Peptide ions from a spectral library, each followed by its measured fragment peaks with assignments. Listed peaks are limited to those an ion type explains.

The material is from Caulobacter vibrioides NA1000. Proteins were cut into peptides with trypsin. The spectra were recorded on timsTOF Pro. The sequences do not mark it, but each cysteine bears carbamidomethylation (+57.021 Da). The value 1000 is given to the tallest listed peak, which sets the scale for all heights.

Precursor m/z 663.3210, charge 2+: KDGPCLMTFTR
[227.101]=14 = b2-NH3 / [513.251]=24 = y8^2 / [524.275]=14 = y4 / [654.283]=170 = b6-NH3 / [654.805]=88 = precursor-NH3^2 /
[655.313]=138 = y5 / [768.401]=28 = y6 / [928.439]=27 = y7 / [1082.512]=82 = y9 / [1197.542]=102 = y10 /
[1325.636]=1000 = precursor
Est. probability: 99%